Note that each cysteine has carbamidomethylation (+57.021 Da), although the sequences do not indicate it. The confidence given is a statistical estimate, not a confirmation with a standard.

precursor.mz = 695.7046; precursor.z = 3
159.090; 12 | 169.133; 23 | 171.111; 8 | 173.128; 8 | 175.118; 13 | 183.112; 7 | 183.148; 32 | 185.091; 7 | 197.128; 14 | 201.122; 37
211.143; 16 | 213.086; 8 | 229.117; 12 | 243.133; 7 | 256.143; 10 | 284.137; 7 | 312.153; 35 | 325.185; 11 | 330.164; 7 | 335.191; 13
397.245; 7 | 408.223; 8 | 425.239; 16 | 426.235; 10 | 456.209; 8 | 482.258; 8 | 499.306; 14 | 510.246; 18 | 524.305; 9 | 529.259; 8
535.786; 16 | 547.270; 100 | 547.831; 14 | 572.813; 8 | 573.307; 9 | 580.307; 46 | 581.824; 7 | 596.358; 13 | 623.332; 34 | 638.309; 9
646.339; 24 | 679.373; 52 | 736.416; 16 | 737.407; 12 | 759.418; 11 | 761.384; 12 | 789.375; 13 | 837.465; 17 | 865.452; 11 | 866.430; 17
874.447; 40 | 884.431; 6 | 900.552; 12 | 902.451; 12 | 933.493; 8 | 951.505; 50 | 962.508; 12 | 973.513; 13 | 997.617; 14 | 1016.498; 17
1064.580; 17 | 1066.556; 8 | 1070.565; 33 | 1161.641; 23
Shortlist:
#1 VASESVSLELPVDIVPDSTK 90%
Calculated monoisotopic mass: 2084.0889 Da
Mass error: +1.5 ppm
Matched intensity: 31%
Bonds covered: 8 of 19
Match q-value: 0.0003
Protein: Alpha-2-macroglobulin-like protein 1 (A2ML1, A8K2U0)
Protein's organism: Homo sapiens
Neutral mass: 2084.092 Da
Order taken from the database: V1-A2, S3-L10, P16-D17, S18-K20
Explained peaks: 335.19 [y3 +STK], 547.27 [y5 +PD], 646.34 [y6 +V], 759.42 [y7 +I], 874.45 [y8 +D], 973.51 [y9 +V], 1070.57 [y10 +P], 535.79 [y10++], 171.11 [b2 +VA], 529.26 [y5-H2O], 456.21 [b5-H2O], 884.43 [b9-H2O], 312.15 [internal-PVD], 330.16 [internal-SLE], 425.24 [internal-LPVD], 524.31 [internal-PVDIV]
Likely also present: EVPLNTIIFMGR (2+), giving 175.12 [y1], 229.12 [b2], 510.25 [y4], 623.33 [y5], 736.42 [y6], 837.47 [y7], 951.51 [y8], 1064.58 [y9], 1161.64 [y10]

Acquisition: Sample: Homo sapiens. The sample: material: saliva. The protein sample was treated with trypsin for digestion. Acquisition: HCD on Q Exactive.